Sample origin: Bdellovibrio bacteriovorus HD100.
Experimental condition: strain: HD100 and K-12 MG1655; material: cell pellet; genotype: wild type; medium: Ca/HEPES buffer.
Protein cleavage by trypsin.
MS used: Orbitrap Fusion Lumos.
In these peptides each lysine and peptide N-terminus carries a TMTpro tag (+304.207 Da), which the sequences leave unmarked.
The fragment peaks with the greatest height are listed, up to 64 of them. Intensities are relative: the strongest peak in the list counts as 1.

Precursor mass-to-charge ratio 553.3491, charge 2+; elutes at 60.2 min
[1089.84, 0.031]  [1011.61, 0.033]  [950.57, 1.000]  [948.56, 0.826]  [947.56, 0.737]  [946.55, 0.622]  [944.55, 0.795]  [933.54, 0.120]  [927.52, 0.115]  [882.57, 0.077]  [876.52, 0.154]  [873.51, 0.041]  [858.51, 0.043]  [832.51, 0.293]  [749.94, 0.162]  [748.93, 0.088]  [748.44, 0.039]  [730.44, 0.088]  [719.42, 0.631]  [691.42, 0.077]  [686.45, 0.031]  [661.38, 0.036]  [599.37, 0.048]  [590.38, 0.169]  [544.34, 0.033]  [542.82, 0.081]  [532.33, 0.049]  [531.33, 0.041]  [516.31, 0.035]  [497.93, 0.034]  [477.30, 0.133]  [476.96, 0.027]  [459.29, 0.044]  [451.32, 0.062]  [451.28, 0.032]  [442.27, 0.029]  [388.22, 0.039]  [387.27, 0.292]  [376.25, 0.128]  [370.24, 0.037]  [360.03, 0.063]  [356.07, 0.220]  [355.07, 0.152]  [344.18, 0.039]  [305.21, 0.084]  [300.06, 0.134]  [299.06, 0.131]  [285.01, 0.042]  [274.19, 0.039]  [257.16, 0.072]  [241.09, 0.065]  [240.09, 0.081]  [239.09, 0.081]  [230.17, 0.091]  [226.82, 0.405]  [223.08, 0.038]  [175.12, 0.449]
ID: ATLELVR - very high
Modified residues: only the fixed ones | Explained intensity: 28% | Bonds covered: 6 of 6 | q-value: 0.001 | Measured neutral mass: 1104.684 Da
Fragment ions: y1 (175.12), y2 (274.19), y3 (387.27), y4 (516.31), y6 (730.44), b1 (376.25), b2 (477.30), b3 (590.38), b4 (719.42), b5 (832.51), y2-NH3 (257.16), y3-NH3 (370.24), b2-H2O (459.29), a4 (691.42), parent-H2O^2 (544.34), int TLE (344.18), whole tag (305.21)